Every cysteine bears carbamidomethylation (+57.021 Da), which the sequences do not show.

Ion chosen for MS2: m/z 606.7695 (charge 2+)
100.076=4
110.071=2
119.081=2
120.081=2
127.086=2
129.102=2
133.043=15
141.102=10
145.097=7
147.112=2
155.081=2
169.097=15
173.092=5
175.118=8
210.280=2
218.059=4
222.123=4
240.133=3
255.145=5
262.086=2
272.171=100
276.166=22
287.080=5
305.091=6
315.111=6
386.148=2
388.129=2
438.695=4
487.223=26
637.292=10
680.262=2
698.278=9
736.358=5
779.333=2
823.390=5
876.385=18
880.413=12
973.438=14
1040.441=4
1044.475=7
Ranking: {"ATCGSVSYDPR": "99%"}
Formula: C49H77N15O19S; Precursor mass error: +0.3 ppm; Intensity explained: 56%; Backbone bonds with an ion: 7 of 10; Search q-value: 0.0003; Observed mass: 1211.524 Da; Order taken from the database: A1-T2, S7-D9
Interpreted peaks:
ion	m/z
immonium C(cam)	133.043
a_2	145.097
b_2-H2O	155.081
b_2	173.092
y_1	175.118
internal CG	218.059
y_2-NH3	255.145
internal TC	262.086
y_2	272.171
internal CGS-H2O	287.080
internal CGS	305.091
b_3-H2O	315.111
y_5	637.292
y_6	736.358
y_7	823.390
y_8	880.413
y_9	1040.441

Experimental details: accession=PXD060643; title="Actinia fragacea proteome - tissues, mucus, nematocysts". Organism: Actinia fragacea. The sample: extract: SDT buffer protein extract, trypsin digest. The digestion used trypsin. The mass spectrometer was Q Exactive HF.